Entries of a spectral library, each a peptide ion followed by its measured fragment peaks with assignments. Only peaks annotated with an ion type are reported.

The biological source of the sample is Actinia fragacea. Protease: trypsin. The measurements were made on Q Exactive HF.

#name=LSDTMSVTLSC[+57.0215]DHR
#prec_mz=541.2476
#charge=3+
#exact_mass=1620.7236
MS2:
104.053:39 = imm. M
110.071:32 = imm. H
158.092:35 = y1-NH3
173.128:56 = a2
175.119:70 = y1
201.123:79 = b2
312.177:69 = y2
674.266:80 = y5
787.350:48 = y6
888.397:100 = y7
987.464:34 = y8
1074.496:45 = y9
Confidence: 99%

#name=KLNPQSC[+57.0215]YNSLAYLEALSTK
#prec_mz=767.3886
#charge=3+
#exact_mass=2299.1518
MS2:
102.055:17 = imm. E
129.102:47 = y1-H2O
136.075:100 = imm. Y
335.191:36 = y3
356.228:29 = b3
406.197:18 = internal YLE
477.233:17 = internal AYLE
519.311:26 = y5
581.336:17 = b5
587.767:21 = b10-H2O²⁺
588.261:18 = b10-NH3²⁺
596.770:34 = b10²⁺
648.351:48 = y6
761.435:50 = y7
828.398:17 = b7
924.497:58 = y8
991.459:39 = b8
995.540:80 = y9
1192.531:18 = b10
Confidence: 99%

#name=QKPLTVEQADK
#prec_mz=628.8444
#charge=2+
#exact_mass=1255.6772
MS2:
101.071:4 = a1
129.102:67 = y1-H2O
130.086:3 = y1-NH3
147.112:8 = y1
183.149:8 = internal PL-CO
211.143:6 = internal PL
239.150:69 = b2-H2O
240.134:40 = b2-NH3
262.139:3 = y2
312.191:4 = internal PLT
333.176:4 = y3
337.185:4 = b3-NH3
411.258:3 = internal PLTV
461.232:8 = y4
491.762:5 = y9-H2O²⁺
500.768:14 = y9²⁺
572.265:3 = y5-H2O
590.275:11 = y5
619.840:14 = parent-H2O²⁺
620.337:14 = parent-H2O²⁺ M+1
668.358:6 = internal PLTVEQ
689.345:9 = y6
790.392:24 = y7
903.472:10 = y8
982.513:4 = y9-H2O
1000.528:100 = y9
Confidence: 99%

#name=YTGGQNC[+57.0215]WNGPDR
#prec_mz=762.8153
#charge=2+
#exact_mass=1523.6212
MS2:
136.075:75 = imm. Y
159.076:9 = internal TG
159.092:9 = imm. W
175.118:60 = y1
216.098:9 = internal TGG
237.122:51 = a2
243.109:9 = internal QN
247.107:8 = b2-H2O
265.117:27 = b2
304.129:16 = b3-H2O
344.156:7 = internal TGGQ
357.152:8 = internal GGQN
387.199:14 = y3
444.218:59 = y4
541.234:12 = y5-NH3
558.262:45 = y5
564.733:9 = y9-H2O²⁺
727.317:7 = y6-NH3
744.338:62 = y6
904.369:40 = y7
1018.410:56 = y8
1146.477:11 = y9
1203.493:21 = y10
1243.491:17 = y11-NH3
1260.514:100 = y11
1361.566:12 = y12
Confidence: 99%